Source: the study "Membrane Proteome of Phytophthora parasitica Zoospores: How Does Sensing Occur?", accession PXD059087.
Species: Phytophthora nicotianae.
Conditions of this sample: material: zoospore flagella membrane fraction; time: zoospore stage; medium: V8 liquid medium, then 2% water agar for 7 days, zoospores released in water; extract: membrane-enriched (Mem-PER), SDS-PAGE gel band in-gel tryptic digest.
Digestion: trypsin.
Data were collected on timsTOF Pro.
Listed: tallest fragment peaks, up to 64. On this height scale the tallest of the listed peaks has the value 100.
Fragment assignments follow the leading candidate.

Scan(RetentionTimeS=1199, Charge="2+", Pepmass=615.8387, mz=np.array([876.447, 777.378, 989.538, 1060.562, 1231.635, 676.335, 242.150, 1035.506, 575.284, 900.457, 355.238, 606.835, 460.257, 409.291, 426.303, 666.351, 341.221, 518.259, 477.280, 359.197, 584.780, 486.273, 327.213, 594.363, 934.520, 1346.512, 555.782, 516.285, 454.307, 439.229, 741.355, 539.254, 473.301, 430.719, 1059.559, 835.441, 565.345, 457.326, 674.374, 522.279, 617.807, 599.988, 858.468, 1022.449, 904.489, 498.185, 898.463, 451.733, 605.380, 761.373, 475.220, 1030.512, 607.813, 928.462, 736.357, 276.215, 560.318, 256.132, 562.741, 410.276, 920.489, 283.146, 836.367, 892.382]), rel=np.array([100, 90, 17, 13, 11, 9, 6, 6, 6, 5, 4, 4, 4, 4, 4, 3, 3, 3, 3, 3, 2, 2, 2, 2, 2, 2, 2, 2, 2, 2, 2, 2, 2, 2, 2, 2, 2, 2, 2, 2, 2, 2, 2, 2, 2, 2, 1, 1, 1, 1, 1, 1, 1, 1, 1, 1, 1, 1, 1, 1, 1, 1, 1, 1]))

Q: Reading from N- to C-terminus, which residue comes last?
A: It is arginine (R).

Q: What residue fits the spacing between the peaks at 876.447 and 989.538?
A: Observed difference: 113.091. Matching residue: leucine or isoleucine (L/I). Residue mass: 113.084.

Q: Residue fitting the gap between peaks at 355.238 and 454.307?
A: Delta = 99.069; match: valine (V) (residue mass 99.068).

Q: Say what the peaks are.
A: 460.257 y4, 575.284 y5, 676.335 y6, 777.378 y7, 876.447 y8, 989.538 y9, 1060.562 y10, 242.150 b3, 355.238 b4, 454.307 b5, 486.273 y9-H2O 2+, 522.279 y10-NH3 2+, 606.835 prec-H2O 2+

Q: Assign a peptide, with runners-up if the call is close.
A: GIAIVTTDTSPR (confidence 99%)

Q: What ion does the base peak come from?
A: Ion: y8. m/z: 876.447. Corresponds to the last 8 residues (VTTDTSPR), charge 1+.

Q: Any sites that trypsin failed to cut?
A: It has none.

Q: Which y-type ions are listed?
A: y4, y5, y6, y7, y8, y9 and y10.